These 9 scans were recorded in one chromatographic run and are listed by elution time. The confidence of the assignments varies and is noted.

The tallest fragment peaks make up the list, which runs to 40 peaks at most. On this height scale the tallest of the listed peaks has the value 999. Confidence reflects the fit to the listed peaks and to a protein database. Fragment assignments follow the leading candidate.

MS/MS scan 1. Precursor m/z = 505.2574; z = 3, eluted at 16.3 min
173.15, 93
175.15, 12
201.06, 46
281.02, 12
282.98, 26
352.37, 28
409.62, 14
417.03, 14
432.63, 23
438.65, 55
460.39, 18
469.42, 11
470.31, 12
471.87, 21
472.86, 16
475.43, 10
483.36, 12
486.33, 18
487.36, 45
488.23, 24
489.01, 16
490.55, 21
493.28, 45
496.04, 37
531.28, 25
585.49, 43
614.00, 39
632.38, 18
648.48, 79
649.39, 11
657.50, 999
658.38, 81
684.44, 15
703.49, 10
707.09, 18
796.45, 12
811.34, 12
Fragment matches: y5 531.28, y7²⁺ +AT 352.37, y11²⁺ 585.49, y12²⁺ +G 614.00, y13²⁺ +S 657.50, y13³⁺ 438.65, y14³⁺ +V 471.87, a2 173.15
Assignment: TVSGHVDDATAK[Carbamidomethyl]GAK, 70%; or anything else, 30%

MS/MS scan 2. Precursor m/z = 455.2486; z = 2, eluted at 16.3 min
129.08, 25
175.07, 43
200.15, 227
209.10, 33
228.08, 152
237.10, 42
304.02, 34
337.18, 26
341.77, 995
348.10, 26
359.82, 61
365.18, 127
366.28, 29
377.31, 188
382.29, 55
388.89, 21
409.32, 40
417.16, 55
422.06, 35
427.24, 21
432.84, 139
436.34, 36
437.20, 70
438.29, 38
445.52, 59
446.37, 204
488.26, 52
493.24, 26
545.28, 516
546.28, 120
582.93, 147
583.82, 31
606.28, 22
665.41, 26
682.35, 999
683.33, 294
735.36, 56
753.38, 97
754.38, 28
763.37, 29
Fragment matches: y1 +R 175.07, y3 +IE 417.16, y4 +A 488.26, y5 +G 545.28, y6 +H 682.35, y6²⁺ 341.77, y7 +A 753.38, y7²⁺ 377.31, b2 +[Carbamidomethyl]-VA 228.08, b3 +H 365.18, b4 +G 422.06, b5 +A 493.24, b6 +I 606.28, y6-NH3 665.41, a1 129.08, a2 200.15, a3 337.18, precursor-H2O²⁺ 446.37, b3 isotope 366.28, y5 isotope 546.28, y6 isotope 683.33, y7 isotope 754.38
Assignment: [Carbamidomethyl]-VAHGAIER, 80%; or [Carbamidomethyl]-VAHGALER, 5%; or anything else, 15%

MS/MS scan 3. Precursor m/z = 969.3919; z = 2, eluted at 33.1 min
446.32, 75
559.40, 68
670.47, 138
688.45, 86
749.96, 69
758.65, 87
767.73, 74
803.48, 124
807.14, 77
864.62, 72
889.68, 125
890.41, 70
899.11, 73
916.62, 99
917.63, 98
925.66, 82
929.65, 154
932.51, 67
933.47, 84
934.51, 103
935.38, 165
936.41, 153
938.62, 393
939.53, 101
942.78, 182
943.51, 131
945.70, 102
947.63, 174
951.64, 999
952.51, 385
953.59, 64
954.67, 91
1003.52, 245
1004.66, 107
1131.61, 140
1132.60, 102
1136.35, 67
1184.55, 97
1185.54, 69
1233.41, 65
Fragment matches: y4 446.32, y5 +L 559.40, y6 +E 688.45, y7 +D 803.48, y8 +E 932.51, y9 +A 1003.52, y11 +GA 1131.61, b7 807.14, b9 +GA 935.38, y6-H2O 670.47, b12-NH3 1233.41, y9 isotope 1004.66, y11 isotope 1132.60
Assignment: AAFDYADGAAEDELSIAR with an iron(III) ion in place of three protons (+52.911 Da); the site is not settled, 90%

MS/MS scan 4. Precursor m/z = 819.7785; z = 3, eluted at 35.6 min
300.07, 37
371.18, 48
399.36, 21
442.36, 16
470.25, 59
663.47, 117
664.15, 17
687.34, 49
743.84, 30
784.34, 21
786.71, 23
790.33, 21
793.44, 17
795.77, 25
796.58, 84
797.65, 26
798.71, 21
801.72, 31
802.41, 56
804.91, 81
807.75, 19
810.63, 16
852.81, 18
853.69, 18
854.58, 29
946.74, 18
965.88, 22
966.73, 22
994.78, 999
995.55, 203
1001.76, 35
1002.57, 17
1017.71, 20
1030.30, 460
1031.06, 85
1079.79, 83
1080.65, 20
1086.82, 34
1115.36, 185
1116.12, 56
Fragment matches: y7 854.58, y14²⁺ 796.58, y17²⁺ +PWL 994.78, y17³⁺ 663.47, y18²⁺ +A 1030.30, y19²⁺ +V 1079.79, y20²⁺ +A 1115.36, y20³⁺ 743.84, b3 +VEA 300.07, b4 +V 399.36, b5 +A 470.25, b15²⁺ 802.41, a4 371.18
Assignment: VEAVAPWLTTDSAVYPAIVNK[Carbamidomethyl]R, 35%; or anything else, 65%

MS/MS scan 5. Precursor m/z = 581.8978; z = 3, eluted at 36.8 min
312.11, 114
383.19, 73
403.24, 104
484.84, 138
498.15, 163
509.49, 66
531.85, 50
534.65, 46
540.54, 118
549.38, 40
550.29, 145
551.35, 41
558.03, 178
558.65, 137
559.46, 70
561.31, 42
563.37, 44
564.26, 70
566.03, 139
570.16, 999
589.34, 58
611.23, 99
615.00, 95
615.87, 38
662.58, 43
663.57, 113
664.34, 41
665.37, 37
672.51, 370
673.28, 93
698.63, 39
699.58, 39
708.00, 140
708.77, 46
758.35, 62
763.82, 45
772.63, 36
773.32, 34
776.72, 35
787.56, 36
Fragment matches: y3 +VER 403.24, y4 +F 550.29, y7²⁺ +YSD[Cation:Fe] 484.84, y8²⁺ +F 558.03, y9²⁺ +L 615.00, y10²⁺ +D 672.51, y11²⁺ +A 708.00, b3-H2O 312.11, b4-H2O 383.19, b5-H2O 498.15, b6-H2O 611.23, b7-H2O 758.35, y4 isotope 551.35
Assignment: EAEADLFYSDFVER + an iron(III) ion in place of three protons (+52.911 Da) (site open), 90%

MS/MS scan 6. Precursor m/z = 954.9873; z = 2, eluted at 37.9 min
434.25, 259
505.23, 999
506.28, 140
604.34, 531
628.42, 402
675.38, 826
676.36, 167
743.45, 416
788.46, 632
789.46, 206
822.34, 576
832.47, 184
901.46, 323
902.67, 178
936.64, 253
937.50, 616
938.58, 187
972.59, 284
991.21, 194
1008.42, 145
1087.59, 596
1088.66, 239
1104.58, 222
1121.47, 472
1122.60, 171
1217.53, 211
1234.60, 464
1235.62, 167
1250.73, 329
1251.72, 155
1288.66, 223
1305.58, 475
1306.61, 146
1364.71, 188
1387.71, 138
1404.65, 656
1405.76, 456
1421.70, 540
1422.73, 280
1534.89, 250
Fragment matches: y4 434.25, y5 +A 505.23, y6 +V 604.34, y7 +A 675.38, y8 +L 788.46, y9 +L 901.46, y10 +A 972.59, y11 +D 1087.59, y12 +Y 1250.73, y13 +N 1364.71, y14 +G 1421.70, y15 +L 1534.89, y16²⁺ +E 832.47, b7 822.34, b8 +D 937.50, b9 +A 1008.42, b10 +L 1121.47, b11 +L 1234.60, b12 +A 1305.58, b13 +V 1404.65, b11-NH3 1217.53, b12-NH3 1288.66, b13-NH3 1387.71, y5 isotope 506.28, y7 isotope 676.36, y8 isotope 789.46, b8 isotope 938.58, y11 isotope 1088.66, b10 isotope 1122.60, b11 isotope 1235.62, y12 isotope 1251.72, b12 isotope 1306.61, b13 isotope 1405.76, y14 isotope 1422.73
Assignment: [Carbamidomethyl]-TSELGNYDALLAVATTGR, 60%; or anything else, 40%

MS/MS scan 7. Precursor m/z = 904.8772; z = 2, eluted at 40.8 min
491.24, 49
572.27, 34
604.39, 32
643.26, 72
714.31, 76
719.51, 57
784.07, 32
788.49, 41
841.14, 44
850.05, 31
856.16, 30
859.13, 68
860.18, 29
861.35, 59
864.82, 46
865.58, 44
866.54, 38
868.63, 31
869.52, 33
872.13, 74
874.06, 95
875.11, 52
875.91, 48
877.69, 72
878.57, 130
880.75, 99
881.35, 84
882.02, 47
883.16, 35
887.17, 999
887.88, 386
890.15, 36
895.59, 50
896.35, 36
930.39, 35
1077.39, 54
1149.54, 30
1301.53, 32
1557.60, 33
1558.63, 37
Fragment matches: y5 491.24, y6 +L 604.39, y9 +ASD[Cation:Fe] 930.39, y10 +F 1077.39, y14²⁺ 719.51, y15²⁺ +E 784.07, b5-H2O 572.27, b6-H2O 643.26, b7-H2O 714.31, b8-H2O 861.35, b15-H2O 1557.60
Assignment: ELEAFAAFASDLDAASK plus an iron(III) ion in place of three protons (+52.911 Da), site not determined, 40%; or anything else, 60%

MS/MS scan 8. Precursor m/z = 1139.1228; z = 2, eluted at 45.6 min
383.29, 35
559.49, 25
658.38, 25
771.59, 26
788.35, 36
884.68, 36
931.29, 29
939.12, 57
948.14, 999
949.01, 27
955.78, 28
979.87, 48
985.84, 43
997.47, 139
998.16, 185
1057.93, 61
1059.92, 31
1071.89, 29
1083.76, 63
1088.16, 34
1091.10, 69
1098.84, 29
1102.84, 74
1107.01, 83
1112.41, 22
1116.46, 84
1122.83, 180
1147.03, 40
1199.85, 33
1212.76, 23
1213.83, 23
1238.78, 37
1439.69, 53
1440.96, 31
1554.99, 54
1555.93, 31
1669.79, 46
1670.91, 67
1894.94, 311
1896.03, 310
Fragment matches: y5 559.49, y6 +V 658.38, y7 +L 771.59, y8 +L 884.68, y9 +A 955.78, y12 +SAV 1212.76, y14 +NL 1439.69, y15 +D 1554.99, y16 +N[Deamidated] 1669.79, y19 +PGA 1894.94, y19²⁺ 948.14, y20²⁺ +V 997.47, b4 383.29, y19-H2O²⁺ 939.12, y15 isotope 1555.93, y19 isotope 1896.03
Assignment: SPVVPGAN[Deamidated]DNLSAVALLVALAER, 50%; or SPVVPGANDN[Deamidated]LSAVALLVALAER, 45%

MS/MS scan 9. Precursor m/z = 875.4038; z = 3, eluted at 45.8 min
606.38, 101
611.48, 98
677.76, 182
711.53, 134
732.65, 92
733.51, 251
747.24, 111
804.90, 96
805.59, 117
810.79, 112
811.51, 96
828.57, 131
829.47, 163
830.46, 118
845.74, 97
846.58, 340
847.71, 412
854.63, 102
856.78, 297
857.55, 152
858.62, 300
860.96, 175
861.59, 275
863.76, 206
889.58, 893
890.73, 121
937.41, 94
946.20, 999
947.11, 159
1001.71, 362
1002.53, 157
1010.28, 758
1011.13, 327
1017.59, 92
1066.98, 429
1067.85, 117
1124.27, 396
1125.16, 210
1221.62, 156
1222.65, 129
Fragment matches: y9 1001.71, y11 +GY 1221.62, y11²⁺ 611.48, y15²⁺ 810.79, y16²⁺ +T 860.96, y17²⁺ +G 889.58, y18²⁺ +L 946.20, y20²⁺ +LQ[Deamidated] 1066.98, y24³⁺ 856.78, b8 847.71, b20²⁺ 1017.59, b8-H2O 829.47, y9 isotope 1002.53, y11 isotope 1222.65
Assignment: GGDFDLQ[Deamidated]LGTDVAIGYASHDTDTVR, 30%; or GGDFDLQLGTDVAIGYASHDTDTVR at M+1, 30%; or anything else, 40%

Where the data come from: This sample is of Mycobacterium tuberculosis variant bovis BCG origin. Vesicle proteins (10 µg) separated by 12% SDS-PAGE, Coomassie stained, 4 gel pieces per lane excised, reduced, alkylated, trypsin in-gel digested; nanoLC-MS/MS on Orbitrap Velos Pro with Advance UHPLC. Experimental condition: strain: BCG; material: membrane vesicles; extract: SDS-PAGE in-gel tryptic digest. The protease here was trypsin. Instrument of acquisition: LTQ Orbitrap Velos Pro. Expect fragment mass errors of up to 0.5 m/z.